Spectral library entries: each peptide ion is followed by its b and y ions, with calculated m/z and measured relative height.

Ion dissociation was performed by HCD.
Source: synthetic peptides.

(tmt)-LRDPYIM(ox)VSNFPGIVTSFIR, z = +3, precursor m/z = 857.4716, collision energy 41
175.119/38 y1,250.181/4 b2++,288.203/5 y2,
307.695/34 b3++,343.254/13 b1,356.221/3 b4++,
435.271/5 y3,437.753/29 b5++,494.295/35 b6++,
495.293/6 y9++,499.355/8 b2,522.303/16 y4,
567.813/32 b7++,614.382/34 b3,617.347/8 b8++,
623.351/24 y5,660.863/6 b9++,717.884/10 b10++,
722.420/27 y6,791.418/5 b11++,835.504/9 y7,
868.456/3 b13++,874.498/21 b5,892.525/39 y8,
987.582/16 b6,989.578/100 y9,1134.618/5 b7,
1136.646/13 y10,1233.686/4 b8,1250.689/11 y11,
1320.718/4 b9,1337.721/19 y12,1436.790/4 y13

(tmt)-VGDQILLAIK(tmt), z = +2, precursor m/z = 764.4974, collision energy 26
329.239/20 b1,376.276/41 y1,386.260/4 b2,
489.360/23 y2,501.287/100 b3,560.397/28 y3,
629.346/12 b4,673.481/21 y4,742.430/23 b5,
786.565/26 y5,855.514/22 b6,899.649/9 y6,
968.598/21 b7,1027.708/72 y7,1039.635/25 b8,
1142.735/3 y8,1152.719/26 b9,1199.756/20 y9

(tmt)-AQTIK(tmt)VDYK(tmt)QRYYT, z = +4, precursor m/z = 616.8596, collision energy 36
120.066/5 y1,283.129/4 y2,301.207/8 b1,
429.266/5 b2,500.831/19 b5++,530.314/11 b3,
550.366/5 b6++,579.029/20 b9+++,607.879/100 b7++,
621.715/15 b10+++,625.840/86 y7++,643.398/4 b4,
645.708/2 y11+++,679.391/3 y12+++,683.354/2 y8++,
722.077/10 y13+++,732.888/3 y9++,911.517/1 y10++,
1018.583/1 y12++

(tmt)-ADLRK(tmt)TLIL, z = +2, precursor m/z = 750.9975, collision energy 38
245.186/2 y2,301.207/6 b1,416.234/33 b2,
486.842/13 y6++,521.842/4 b5++,529.318/3 b3,
543.384/100 y7++,572.366/13 b6++,600.898/5 y8++,
628.908/43 b7++,685.450/31 b8++,816.576/7 y5,
972.677/3 y6,1085.761/18 y7,1200.788/3 y8

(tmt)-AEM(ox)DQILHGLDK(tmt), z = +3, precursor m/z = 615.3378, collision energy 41
301.207/14 b1,376.276/71 y1,399.737/35 y5++,
430.250/28 b2,456.279/3 y6++,491.303/30 y2,
577.285/13 b3,604.387/23 y3,661.408/100 y4,
692.312/23 b4,798.467/32 y5,820.371/30 b5,
911.551/8 y6,933.455/11 b6,1046.539/4 b7

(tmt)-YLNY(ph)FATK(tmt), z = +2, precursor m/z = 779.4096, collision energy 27
376.276/60 y1,393.234/100 b1,477.323/41 y2,
506.318/59 b2,548.361/23 y3,583.296/5 y7++,
620.361/20 b3,695.429/23 y4,863.390/18 b4,
938.459/12 y5,1010.459/12 b5,1052.502/30 y6,
1081.496/16 b6,1165.586/37 y7,1182.543/12 b7

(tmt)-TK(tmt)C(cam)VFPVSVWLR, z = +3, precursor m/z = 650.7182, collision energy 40
175.119/80 y1,288.203/8 y2,331.218/10 b1,
344.742/13 b2++,424.757/69 b3++,474.282/79 y3,
502.290/1 y8++,547.825/97 b5++,573.351/8 y4,
596.352/12 b6++,645.886/33 b7++,660.383/33 y5,
688.476/4 b2,689.402/44 b8++,738.936/6 b9++,
759.451/20 y6,810.468/11 y11++,831.976/1 b10++,
848.506/11 b3,856.504/100 y7,888.518/5 b11++,
947.575/12 b4,1003.572/42 y8,1094.643/17 b5,
1102.641/14 y9,1262.671/15 y10,1290.764/2 b7,
1377.797/3 b8

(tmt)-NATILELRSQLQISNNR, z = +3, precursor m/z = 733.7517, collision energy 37
175.119/99 y1,289.162/10 y2,344.213/53 b1,
403.205/7 y3,415.250/38 b2,490.237/42 y4,
516.298/99 b3,570.851/5 b8++,603.321/29 y5,
629.382/100 b4,664.873/52 y11++,678.396/33 b10++,
731.379/32 y6,734.938/19 b11++,742.466/78 b5,
785.937/8 y13++,798.967/40 b12++,844.464/29 y7,
855.509/10 b13++,871.509/71 b6,928.521/14 y16++,
972.522/19 y8,984.593/15 b7,1013.068/15 b16++,
1059.554/55 y9

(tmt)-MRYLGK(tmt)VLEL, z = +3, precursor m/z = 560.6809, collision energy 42
132.102/50 y1,259.160/100 b2++,261.145/22 y2,
340.691/19 b3++,361.211/31 b1,374.229/3 y3,
397.233/6 b4++,425.744/12 b5++,517.312/81 b2,
582.365/38 y8++,604.373/66 b6++,653.907/38 b7++,
710.449/16 b8++,774.970/9 b9++,793.459/6 b4,
830.555/6 y5,850.481/47 b5,887.576/25 y6,
1000.660/9 y7,1163.724/9 y8

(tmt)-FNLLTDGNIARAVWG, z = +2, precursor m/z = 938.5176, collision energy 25
262.119/4 y2,377.239/21 b1,491.282/10 b2,
604.366/18 b3,659.362/6 y6,717.450/22 b4,
722.909/19 b11++,758.428/12 b12++,807.962/88 b13++,
818.497/10 b5,901.002/42 b14++,933.524/98 b6,
943.511/100 y9,1058.538/6 y10,1159.585/12 y11,
1272.670/6 y12,1385.754/4 y13,1499.797/10 y14,
1614.917/6 b13

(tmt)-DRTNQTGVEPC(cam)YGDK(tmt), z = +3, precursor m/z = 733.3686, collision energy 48
251.153/5 b2++,301.677/1 b3++,345.197/29 b1,
358.698/13 b4++,376.276/100 y1,422.727/10 b5++,
473.251/15 b6++,484.739/3 y6++,491.303/17 y2,
501.298/7 b2,501.762/54 b7++,548.324/59 y3,
551.296/11 b8++,602.346/8 b3,615.817/7 b9++,
664.344/2 b10++,711.387/30 y4,716.389/12 b4,
844.447/4 b5,854.402/3 b13++,871.418/13 y5,
945.495/3 b6,968.471/11 y6,1002.517/14 b7,
1101.585/2 b8,1230.628/3 b9